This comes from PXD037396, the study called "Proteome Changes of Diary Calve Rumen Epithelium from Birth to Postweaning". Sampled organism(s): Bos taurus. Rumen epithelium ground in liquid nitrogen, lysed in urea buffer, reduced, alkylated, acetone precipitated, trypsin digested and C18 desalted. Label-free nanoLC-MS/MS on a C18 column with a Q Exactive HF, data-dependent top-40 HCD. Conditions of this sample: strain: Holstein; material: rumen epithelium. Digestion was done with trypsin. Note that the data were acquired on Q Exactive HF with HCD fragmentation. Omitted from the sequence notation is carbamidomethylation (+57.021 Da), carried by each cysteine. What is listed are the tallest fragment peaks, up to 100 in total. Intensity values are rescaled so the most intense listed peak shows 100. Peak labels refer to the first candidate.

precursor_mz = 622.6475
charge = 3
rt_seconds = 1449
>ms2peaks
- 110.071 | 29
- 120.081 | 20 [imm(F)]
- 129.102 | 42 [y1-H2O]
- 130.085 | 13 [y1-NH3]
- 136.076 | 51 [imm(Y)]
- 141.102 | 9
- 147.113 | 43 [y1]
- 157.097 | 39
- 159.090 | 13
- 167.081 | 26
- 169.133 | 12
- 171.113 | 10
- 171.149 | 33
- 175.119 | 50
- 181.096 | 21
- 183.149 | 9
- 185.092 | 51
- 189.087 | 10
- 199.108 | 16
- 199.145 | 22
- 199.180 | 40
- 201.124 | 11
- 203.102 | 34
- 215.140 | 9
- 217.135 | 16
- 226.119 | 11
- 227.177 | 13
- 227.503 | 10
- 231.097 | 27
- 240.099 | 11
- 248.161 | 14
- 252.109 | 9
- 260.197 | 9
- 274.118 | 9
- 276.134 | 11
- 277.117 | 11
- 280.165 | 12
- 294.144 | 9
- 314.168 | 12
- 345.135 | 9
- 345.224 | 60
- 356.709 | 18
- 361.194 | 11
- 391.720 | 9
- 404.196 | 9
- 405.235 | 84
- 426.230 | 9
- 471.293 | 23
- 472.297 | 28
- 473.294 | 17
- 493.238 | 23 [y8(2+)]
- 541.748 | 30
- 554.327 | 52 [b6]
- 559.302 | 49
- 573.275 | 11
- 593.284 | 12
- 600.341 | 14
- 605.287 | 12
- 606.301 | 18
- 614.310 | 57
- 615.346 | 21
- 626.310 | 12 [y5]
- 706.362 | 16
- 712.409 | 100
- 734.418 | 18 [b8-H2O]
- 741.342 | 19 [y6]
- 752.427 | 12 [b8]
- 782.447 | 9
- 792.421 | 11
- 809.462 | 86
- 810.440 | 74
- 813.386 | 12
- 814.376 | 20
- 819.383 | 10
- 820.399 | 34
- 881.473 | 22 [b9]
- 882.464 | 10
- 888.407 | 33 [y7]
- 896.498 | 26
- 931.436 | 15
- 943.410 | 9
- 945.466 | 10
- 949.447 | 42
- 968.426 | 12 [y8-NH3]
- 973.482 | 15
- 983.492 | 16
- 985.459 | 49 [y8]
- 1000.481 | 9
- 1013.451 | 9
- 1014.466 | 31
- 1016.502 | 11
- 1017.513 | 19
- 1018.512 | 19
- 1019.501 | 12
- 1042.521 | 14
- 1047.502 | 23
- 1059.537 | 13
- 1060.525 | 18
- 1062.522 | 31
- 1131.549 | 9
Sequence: KPVSAAPTEPFDNTTYK (90%)
Elemental formula: C84H128N20O28
Calculated mass: 1864.9207 Da
Explained intensity: 18%
Cleavages seen: 7 of 16
Protein: NADH dehydrogenase [ubiquinone] flavoprotein 3, mitochondrial (NDUFV3, P25712)
Residues: 57-73
Neutral mass: 1864.921 Da
Order not shown by the fragments: K1-A6, P7-T8, N13-Y16